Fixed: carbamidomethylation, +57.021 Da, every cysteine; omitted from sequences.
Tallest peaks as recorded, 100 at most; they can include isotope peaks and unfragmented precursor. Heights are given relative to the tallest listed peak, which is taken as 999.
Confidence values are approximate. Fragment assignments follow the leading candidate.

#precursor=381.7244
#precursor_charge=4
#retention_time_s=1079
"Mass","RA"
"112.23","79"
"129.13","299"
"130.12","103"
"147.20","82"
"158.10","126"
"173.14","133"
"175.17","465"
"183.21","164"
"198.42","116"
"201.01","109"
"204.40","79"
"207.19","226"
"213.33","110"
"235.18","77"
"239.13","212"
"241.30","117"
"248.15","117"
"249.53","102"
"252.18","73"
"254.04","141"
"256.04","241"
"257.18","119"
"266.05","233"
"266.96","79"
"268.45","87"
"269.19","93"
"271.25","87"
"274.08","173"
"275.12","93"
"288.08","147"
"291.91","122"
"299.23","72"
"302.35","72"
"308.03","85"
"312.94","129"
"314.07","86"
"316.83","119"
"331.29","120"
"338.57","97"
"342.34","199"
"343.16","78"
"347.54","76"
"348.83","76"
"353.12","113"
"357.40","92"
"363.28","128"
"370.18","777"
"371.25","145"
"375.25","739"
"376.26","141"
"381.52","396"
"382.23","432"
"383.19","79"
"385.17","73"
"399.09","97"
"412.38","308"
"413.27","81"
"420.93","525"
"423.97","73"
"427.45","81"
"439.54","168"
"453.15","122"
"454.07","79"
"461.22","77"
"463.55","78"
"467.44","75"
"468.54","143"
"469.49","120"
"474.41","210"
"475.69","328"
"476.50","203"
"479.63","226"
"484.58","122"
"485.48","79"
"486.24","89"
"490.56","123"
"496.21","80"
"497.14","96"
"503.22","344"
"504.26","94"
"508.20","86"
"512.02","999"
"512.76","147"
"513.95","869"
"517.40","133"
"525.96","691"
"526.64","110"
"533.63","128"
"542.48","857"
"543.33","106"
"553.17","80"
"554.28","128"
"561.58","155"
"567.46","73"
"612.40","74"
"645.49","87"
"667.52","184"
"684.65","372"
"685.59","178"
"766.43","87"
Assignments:
| m/z | ion |
|---|---|
| 513.95 | y9²⁺ |
| 542.48 | y10²⁺ |
| 370.18 | b3 |
| 375.25 | y3 |
| 525.96 | b10²⁺ |
| 420.93 | y7²⁺ or b8²⁺ |
| 175.17 | y1 |
| 684.65 | y6 |
| 475.69 | y13³⁺ |
| 474.41 | y4 |
| 685.59 | y6 isotope |
| 274.08 | y2 |
| 371.25 | b3 isotope |
| 376.26 | y3 isotope |
Proposed peptide: VRNAGGERPLVTVR
Match probability: 99%
PTMs: none; Calculated monoisotopic mass: 1522.8692 Da; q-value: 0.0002; Source protein: Uncharacterized protein (BK022_03240, A0A1S1PB00); Protein positions: 9-22; Taxon: Methylorubrum extorquens; Observed mass: 1522.868 Da

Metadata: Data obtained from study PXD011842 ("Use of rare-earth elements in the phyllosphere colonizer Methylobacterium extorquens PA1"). The biological material was derived from Methylorubrum extorquens PA1. Sample details: strain: PA1; material: bacterial cells; setting: in planta (Arabidopsis thaliana phyllosphere). Digestion enzyme: trypsin. Data were collected with HCD fragmentation on Orbitrap Fusion. MS2 resolution: low (0.5 m/z tolerance).